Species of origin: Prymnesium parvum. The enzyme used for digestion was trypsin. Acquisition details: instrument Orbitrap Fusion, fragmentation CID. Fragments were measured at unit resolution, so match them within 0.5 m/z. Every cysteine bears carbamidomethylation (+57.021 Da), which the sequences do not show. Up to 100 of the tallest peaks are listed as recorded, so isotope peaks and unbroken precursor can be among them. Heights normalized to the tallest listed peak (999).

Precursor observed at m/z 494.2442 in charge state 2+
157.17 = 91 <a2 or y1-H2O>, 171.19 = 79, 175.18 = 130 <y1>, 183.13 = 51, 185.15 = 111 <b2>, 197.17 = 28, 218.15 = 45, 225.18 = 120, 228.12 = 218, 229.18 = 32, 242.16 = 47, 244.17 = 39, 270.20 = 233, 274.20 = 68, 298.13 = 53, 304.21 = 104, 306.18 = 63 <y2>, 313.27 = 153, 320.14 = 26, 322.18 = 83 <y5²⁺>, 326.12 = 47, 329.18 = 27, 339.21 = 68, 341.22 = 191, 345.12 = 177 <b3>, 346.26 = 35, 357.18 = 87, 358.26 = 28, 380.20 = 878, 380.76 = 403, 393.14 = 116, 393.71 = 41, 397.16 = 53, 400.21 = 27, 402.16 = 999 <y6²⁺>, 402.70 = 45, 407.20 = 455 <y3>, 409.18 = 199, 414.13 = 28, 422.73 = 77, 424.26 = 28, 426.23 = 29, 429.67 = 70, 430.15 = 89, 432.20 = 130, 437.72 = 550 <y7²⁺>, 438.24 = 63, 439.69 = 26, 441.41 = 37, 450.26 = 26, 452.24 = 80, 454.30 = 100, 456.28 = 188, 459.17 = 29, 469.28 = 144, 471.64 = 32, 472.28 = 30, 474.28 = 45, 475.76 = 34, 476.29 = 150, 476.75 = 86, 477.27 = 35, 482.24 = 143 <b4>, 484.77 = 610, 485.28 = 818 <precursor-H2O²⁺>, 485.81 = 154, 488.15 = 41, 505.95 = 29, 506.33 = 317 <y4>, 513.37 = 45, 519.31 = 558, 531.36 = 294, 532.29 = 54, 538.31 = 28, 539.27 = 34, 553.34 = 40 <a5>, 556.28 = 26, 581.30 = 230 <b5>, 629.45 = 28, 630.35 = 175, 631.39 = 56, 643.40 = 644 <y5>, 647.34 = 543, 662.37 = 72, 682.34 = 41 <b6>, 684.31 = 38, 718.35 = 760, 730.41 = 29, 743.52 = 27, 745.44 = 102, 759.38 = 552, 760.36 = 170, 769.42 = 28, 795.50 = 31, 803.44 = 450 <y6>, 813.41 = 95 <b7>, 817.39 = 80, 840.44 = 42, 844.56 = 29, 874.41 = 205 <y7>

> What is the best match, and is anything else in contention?
IACHVTMR
Match probability: 0.99
Competing matches: none

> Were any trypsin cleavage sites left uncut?
Missed cleavages: none.

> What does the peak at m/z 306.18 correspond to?
m/z 306.18 corresponds to y2, i.e. the last 2 residues (MR), charge 1+.